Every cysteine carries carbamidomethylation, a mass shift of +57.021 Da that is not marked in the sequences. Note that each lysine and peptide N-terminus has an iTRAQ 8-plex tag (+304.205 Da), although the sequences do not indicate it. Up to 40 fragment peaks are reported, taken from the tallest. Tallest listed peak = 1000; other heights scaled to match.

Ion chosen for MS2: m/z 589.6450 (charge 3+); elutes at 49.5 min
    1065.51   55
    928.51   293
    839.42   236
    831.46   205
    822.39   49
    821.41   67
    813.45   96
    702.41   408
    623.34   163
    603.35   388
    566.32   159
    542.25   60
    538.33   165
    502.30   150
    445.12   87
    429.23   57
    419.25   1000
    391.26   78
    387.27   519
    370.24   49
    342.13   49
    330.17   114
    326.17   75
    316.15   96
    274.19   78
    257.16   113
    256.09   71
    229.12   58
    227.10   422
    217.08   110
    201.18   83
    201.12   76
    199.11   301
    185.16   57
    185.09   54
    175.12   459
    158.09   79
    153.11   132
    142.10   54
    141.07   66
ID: NFGTDPEVTDLVR
Assignment confidence: 99%
Mods: only the fixed ones
Calculated monoisotopic mass: 1765.9153 Da
Precursor error: -1.2 ppm
Cleavages seen: 11 of 12
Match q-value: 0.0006
Measured neutral mass: 1765.913 Da
Residues whose order the peaks leave open: T4-D5
Peak identities: 158.09 is y1-17 | 175.12 is y1 | 199.11 is internal PE-28 | 201.12 is internal VT | 217.08 is internal TD | 227.10 is internal PE | 229.12 is internal EV | 257.16 is y2-17 | 274.19 is y2 | 316.15 is internal VTD | 326.17 is internal PEV | 330.17 is internal EVT | 342.13 is internal DPE | 370.24 is y3-17 | 387.27 is y3 | 391.26 is a1 | 419.25 is b1 | 429.23 is internal VTDL | 502.30 is y4 | 538.33 is a2 | 542.25 is internal PEVTD | 566.32 is b2 | 603.35 is y5 | 623.34 is b3 | 702.41 is y6 | 813.45 is y7-18 | 821.41 is b5-18 | 822.39 is b5-17 | 831.46 is y7 | 839.42 is b5 | 928.51 is y8 | 1065.51 is b7

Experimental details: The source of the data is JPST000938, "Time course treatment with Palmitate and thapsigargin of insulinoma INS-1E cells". Sample source (organism): Rattus rattus. Conditions of this sample: material: INS-1E insulinoma cells; strain: INS-1E. Enzyme: trypsin. How were the spectra acquired? On LTQ Orbitrap Velos, using HCD.